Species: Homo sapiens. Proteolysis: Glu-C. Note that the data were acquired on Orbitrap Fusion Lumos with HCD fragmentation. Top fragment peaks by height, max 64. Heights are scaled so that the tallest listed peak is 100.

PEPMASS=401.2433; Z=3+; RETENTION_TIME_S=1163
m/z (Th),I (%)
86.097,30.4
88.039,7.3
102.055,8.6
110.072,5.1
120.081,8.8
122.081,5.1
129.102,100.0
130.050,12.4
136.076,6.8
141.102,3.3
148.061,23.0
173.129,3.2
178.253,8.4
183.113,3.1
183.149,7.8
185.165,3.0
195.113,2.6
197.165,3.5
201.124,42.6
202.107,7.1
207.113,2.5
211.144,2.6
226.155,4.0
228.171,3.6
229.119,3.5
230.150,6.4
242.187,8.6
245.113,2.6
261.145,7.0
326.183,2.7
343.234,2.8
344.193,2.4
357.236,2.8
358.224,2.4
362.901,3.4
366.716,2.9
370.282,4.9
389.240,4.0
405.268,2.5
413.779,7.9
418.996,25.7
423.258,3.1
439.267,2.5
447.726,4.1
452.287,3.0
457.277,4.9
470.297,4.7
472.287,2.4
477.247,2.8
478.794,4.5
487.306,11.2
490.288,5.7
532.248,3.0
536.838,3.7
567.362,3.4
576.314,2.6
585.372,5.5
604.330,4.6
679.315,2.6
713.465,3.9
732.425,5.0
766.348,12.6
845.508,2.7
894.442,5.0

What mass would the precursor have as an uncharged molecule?
That works out to 1200.708 Da: (m/z − 1.00728) × 3.

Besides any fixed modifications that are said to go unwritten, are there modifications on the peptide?
No modifications to list.

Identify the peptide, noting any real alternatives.
DLKLKNTKIE, probability 0.99

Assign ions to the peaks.
| m/z | ion |
|---|---|
| 201.12 | a2+ |
| 86.10 | imm L/I |
| 148.06 | y1+ |
| 130.05 | y1-H2O+ |
| 487.31 | y8++ |
| 102.06 | imm E |
| 88.04 | a1+ |
| 261.15 | y2+ |
| 490.29 | y4+ |
| 732.43 | y6+ |
| 370.28 | internal KLK |
| 457.28 | internal LKNT |
| 470.30 | b4+ |
| 604.33 | y5+ |
| 478.79 | y8-NH3++ |
| 389.24 | y3+ |
| 229.12 | b2+ |
| 362.90 | y9+++ |
| 423.26 | y7++ |
| 452.29 | b4-H2O+ |
| 366.72 | y6++ |
| 343.23 | internal TKI |
| 845.51 | y7+ |
| 326.18 | internal KNT-H2O |
| 344.19 | internal KNT |
| 472.29 | internal KNTK |